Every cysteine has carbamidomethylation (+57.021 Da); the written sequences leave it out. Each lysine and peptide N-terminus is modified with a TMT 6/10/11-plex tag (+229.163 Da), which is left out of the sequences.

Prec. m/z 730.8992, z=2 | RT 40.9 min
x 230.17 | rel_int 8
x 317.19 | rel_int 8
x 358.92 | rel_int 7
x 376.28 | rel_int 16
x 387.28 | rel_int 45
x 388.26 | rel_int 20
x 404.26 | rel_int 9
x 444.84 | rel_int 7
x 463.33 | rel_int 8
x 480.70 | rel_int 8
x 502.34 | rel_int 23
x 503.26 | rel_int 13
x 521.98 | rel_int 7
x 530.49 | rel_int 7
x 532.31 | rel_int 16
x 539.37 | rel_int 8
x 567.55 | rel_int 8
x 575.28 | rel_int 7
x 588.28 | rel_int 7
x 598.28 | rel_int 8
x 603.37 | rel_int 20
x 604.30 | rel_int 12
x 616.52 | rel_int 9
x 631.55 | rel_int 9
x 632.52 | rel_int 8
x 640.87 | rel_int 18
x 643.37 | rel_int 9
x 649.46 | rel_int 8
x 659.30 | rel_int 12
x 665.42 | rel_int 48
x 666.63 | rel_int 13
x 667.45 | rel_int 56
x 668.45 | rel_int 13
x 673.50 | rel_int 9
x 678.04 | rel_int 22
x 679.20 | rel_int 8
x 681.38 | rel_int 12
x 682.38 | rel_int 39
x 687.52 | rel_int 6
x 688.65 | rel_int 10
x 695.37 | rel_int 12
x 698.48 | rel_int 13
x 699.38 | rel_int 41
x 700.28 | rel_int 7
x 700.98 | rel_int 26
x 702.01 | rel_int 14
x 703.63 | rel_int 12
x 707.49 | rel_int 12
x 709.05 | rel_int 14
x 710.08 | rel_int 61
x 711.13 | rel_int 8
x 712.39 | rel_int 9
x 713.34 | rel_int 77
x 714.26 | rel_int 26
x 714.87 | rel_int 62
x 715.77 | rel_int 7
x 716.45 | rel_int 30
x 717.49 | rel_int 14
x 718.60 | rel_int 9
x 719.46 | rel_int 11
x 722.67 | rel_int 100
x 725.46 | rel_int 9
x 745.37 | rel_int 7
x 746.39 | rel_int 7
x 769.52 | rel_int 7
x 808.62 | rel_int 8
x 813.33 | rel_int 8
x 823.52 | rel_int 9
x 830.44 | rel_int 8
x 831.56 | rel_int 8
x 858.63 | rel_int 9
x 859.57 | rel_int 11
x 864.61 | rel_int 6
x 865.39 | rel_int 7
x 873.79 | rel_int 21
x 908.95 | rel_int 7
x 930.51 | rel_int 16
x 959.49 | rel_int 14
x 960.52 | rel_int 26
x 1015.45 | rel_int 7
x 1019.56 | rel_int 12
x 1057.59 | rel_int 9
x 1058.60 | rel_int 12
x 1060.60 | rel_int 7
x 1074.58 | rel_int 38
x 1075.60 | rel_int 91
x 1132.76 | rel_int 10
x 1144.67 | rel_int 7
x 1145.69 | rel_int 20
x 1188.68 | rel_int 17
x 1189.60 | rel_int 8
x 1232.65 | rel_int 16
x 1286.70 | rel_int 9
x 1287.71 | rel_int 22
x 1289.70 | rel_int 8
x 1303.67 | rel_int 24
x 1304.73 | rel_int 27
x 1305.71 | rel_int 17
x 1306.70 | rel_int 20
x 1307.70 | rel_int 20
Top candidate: SSQALNEDIVR
Confidence: secure
Runners-up: none in contention
Mods: only the fixed ones
Error: +0.3 ppm
Bond coverage: 9 of 10
Protein: Kinesin-like protein KIF7 (KIF7, Q2M1P5)
Protein's organism: Homo sapiens
Residues whose order the peaks leave open: I9-V10
Peak annotations:
387.28: y3
699.38: b5-NH3
1074.58: b8
716.45: b5
502.34: y4
603.37: b4
376.28: a2
532.31: b3
717.49: b5 13C
959.49: b7
698.48: b5-H2O
1286.70: b10
404.26: b2
1057.59: y9
858.63: y7
317.19: b1
830.44: b6
575.28: a4
700.28: b5-NH3 13C
745.37: y6
1144.67: y10

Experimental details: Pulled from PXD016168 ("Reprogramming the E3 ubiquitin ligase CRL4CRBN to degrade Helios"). Organism: Homo sapiens. Recorded for this sample: run type: fraction series; strain: Jurkat; material: cells; health: T-cell acute lymphoblastic leukemia cell line; time: 4 hours; tmt channels: vehicle (DMSO) x3, ALV1 1 µM, ALV2 1 µM; fraction: 10. Enzymatic digestion was performed using trypsin. For these measurements the instrument was Orbitrap Fusion Lumos and fragmentation was done by CID. Fragment masses are of low resolution, good to about 0.5 m/z.